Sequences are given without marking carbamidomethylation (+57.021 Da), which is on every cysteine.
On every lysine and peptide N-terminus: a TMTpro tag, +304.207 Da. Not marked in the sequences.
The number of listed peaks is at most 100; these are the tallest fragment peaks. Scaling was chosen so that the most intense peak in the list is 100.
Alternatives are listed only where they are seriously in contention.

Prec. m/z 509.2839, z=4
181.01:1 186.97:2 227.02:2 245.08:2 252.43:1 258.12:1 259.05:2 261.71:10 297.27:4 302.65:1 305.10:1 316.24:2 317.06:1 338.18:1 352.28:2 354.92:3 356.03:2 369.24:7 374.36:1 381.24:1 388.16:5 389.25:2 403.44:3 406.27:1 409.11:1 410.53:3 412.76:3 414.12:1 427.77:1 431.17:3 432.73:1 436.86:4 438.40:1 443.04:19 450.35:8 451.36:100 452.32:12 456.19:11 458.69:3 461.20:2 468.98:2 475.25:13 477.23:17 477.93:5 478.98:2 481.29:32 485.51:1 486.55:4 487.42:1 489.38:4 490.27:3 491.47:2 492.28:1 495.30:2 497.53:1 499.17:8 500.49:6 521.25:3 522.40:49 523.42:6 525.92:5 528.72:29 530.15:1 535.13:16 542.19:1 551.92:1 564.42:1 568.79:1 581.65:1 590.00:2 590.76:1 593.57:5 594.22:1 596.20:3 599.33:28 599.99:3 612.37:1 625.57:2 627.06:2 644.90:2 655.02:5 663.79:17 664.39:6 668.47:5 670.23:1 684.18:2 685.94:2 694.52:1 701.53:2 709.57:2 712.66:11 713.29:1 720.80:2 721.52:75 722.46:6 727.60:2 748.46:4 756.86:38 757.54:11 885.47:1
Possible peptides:
* KSEDEEDAAK - almost certain, 99%
PTMs: only the fixed ones | Elemental formula: C68[13C]21H147N15[15N]6O31 | Explained intensity: 56% | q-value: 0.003 | Source protein: RNA 3'-terminal phosphate cyclase (RTCA, O00442) | Taxon: Homo sapiens | Measured neutral mass: 2033.106 Da | Order taken from the database: K1-E3
Assigned peaks: 261.71: y2++ | 451.36: y1 | 452.32: y1 isotope | 475.25: y6-NH3++ or y6-H2O++ | 477.23: b3++ | 522.40: y2 | 523.42: y2 isotope | 535.13: b4++ | 599.33: b5++ | 663.79: b6++ | 709.57: a1 | 712.66: b7-H2O++ | 721.52: b7++ | 756.86: b8++

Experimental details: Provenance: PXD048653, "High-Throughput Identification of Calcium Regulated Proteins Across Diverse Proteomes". The sample was prepared from Homo sapiens. HEK293T lysate mixed with EGTA, CaCl2, MgCl2 or both, heated 42-62 °C, soluble fraction collected; reduced, alkylated, SP3 cleanup, LysC/trypsin digestion, TMTpro labelling, fractionation; Orbitrap Eclipse LC-MS/MS. enzyme=trypsin. Note that the data were acquired on Orbitrap Eclipse with CID fragmentation. Fragment m/z values are accurate only to about 0.5.